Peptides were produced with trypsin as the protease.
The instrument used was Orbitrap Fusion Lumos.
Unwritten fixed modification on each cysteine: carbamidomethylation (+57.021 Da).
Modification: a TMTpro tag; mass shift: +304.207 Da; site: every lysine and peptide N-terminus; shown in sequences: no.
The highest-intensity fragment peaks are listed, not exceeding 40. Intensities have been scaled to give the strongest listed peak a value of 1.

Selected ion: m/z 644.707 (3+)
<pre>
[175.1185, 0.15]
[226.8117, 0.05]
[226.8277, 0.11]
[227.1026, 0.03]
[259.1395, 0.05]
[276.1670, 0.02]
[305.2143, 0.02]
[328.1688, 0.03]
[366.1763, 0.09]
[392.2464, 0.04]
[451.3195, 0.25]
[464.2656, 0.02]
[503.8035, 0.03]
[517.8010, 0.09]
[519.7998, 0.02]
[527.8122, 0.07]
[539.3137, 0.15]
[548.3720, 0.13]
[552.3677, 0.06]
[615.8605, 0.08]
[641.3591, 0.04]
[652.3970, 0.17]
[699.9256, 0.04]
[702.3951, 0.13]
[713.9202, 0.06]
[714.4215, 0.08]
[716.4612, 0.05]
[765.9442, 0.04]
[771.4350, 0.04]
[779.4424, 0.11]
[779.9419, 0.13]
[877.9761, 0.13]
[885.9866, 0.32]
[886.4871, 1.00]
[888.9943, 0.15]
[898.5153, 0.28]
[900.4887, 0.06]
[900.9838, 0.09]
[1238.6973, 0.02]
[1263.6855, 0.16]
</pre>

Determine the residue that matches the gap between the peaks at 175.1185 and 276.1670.
Measured gap 101.0485 versus residue mass 101.0477: a match to threonine (T).

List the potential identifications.
SFIPERPVPVMVTR - 0.99

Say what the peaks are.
{"y8": 898.5153, "b3": 652.3970, "y11-NH3": 1263.6855, "y1": 175.1185, "b2": 539.3137, "y6": 702.3951, "b11 2+ M+1": 779.9419, "b11 2+": 779.4424, "b6 2+": 517.8010, "b10 2+ M+1": 714.4215, "b8 2+": 615.8605, "y9 2+": 527.8122, "b10 2+": 713.9202, "y2-NH3": 259.1395, "b1": 392.2464, "PVM internal": 328.1688, "cleaved tag": 305.2143, "y2": 276.1670}